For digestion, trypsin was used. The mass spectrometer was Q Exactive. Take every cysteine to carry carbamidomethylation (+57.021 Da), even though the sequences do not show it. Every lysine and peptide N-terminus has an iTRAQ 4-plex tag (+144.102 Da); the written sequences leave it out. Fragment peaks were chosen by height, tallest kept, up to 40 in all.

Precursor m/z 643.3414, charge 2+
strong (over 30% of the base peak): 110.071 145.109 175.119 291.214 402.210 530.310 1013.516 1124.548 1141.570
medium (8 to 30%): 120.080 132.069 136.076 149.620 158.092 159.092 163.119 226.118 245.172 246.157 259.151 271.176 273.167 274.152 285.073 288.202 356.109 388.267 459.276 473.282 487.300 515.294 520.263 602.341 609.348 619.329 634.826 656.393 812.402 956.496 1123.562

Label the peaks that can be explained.
145.109 (intact tag), 158.092 (y1-NH3), 159.092 (W immonium), 175.119 (y1), 245.172 (a1), 271.176 (y2-NH3), 273.167 (b1), 288.202 (y2), 602.341 (y4), 634.826 (precursor-NH3++), 812.402 (b6), 956.496 (y7), 1013.516 (y8)

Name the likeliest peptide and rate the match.
QGPQEQWLR (99%)

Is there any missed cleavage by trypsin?
The peptide contains none.

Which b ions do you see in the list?
b1 and b6.

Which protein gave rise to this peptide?
Fibronectin type 3 and ankyrin repeat domains 1 protein (Fank1, Q9DAM9), residues 38 to 46.

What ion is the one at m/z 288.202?
The peak at m/z 288.202 is the ion y2, which here means the last 2 residues (LR), charge 1+.